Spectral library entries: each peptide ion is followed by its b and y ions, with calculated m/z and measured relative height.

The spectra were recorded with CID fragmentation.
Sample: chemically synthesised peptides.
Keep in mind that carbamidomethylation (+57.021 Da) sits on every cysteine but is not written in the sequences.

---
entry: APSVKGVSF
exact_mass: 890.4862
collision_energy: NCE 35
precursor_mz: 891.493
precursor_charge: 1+
Mz: [253.118,256.129,352.187,355.198,409.208,483.293,537.303,540.314,636.372,639.382,723.404,726.414,820.456]
y: [3,7,1,87,9,193,207,131,108,999,115,391,29]
annotation: ["y2","b3","y3","b4","y4","b5","y5","b6","y6","b7","y7","b8","y8"]

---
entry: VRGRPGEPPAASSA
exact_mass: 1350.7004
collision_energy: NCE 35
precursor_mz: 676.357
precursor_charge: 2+
Mz: [256.177,313.198,335.156,376.712,406.193,425.238,469.299,503.246,509.283,544.802,588.318,600.299,623.374,626.823,631.834,729.341,752.416,883.416,946.522,1017.559,1039.517,1096.538]
y: [38,5,7,35,8,11,80,58,33,55,66,999,263,67,114,3,402,116,2,6,16,100]
annotation: ["b2","b3","y4","b7(2+)","y5","b8(2+)","b4","y6","b10(2+)","b11(2+)","b12(2+)","y7","b6","y13(2+)","b13(2+)","y8","b7","y10","b9","b10","y11","y12"]

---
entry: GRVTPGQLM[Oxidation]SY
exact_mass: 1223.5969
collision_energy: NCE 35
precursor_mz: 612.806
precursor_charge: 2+
Mz: [182.081,214.130,256.153,269.113,284.664,313.198,348.693,405.235,414.246,416.149,478.753,511.299,522.269,529.233,568.320,584.295,657.291,696.379,714.313,809.463,811.365,912.413,956.498,1011.482,1043.530]
y: [12,18,1,156,2,32,12,27,868,111,251,52,482,124,27,6,11,270,11,269,999,42,312,15,26]
annotation: ["y1","b2","b5(2+)","y2","b6(2+)","b3","b7(2+)","b8(2+)","b4","y3","b9(2+)","b5","b10(2+)","y4","b6","y10(2+)","y5","b7","y6","b8","y7","y8","b9","y9","b10"]

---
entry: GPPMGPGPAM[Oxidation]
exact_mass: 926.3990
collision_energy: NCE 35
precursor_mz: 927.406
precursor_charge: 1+
Mz: [334.143,383.175,391.165,440.196,488.217,537.249,545.239,594.270,676.279,691.323,762.360,773.332,870.385]
y: [119,13,74,32,834,55,975,255,52,71,999,568,90]
annotation: ["y3","b4","y4","b5","y5","b6","y6","b7","y7","b8","b9","y8","y9"]

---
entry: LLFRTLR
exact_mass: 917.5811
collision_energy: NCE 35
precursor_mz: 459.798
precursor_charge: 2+
Mz: [175.119,227.175,273.180,288.203,346.714,374.244,389.251,403.256,530.345,545.352,631.393,692.420,744.477,805.504]
y: [660,270,32,143,283,25,379,309,173,40,231,143,999,14]
annotation: ["y1","b2","y4(2+)","y2","y5(2+)","b3","y3","y6(2+)","b4","y4","b5","y5","b6","y6"]

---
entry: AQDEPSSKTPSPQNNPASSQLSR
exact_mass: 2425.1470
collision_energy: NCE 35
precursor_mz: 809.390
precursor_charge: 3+
Mz: [262.151,315.130,339.182,375.235,423.227,444.173,472.720,480.249,503.294,521.246,537.270,541.225,564.762,590.326,601.300,613.288,628.257,649.826,677.318,677.358,693.342,715.289,734.339,741.868,748.395,791.361,792.392,839.887,843.384,845.448,856.440,875.406,899.956,918.922,943.472,944.432,959.490,962.438,991.998,1026.467,1041.485,1056.519,1073.533,1083.009,1114.033,1126.525,1128.517,1178.062,1201.592,1225.570,1298.645,1353.628,1385.677,1467.671,1482.729,1581.714,1583.777,1749.804]
y: [8,31,2,13,34,95,3,8,13,3,10,4,13,51,1,3,8,394,86,86,14,18,55,140,23,230,147,9,28,290,47,20,32,13,39,103,61,7,999,11,4,116,50,35,452,17,144,1,5,1,18,9,3,4,4,4,3,1]
annotation: ["y2","b3","y6(2+)","y3","y8(2+)","b4","b9(2+)","y9(2+)","y4","b10(2+)","y10(2+)","b5","b11(2+)","y5","y11(2+)","b12(2+)","b6","y12(2+)","b13(2+)","y6","y13(2+)","b7","b14(2+)","y14(2+)","y7","b15(2+)","y15(2+)","b16(2+)","b8","y8","y16(2+)","b17(2+)","y17(2+)","b18(2+)","y18(2+)","b9","y9","b19(2+)","y19(2+)","b20(2+)","b10","y20(2+)","y10","b21(2+)","y21(2+)","b22(2+)","b11","y22(2+)","y11","b12","y12","b13","y13","b14","y14","b15","y15","b17"]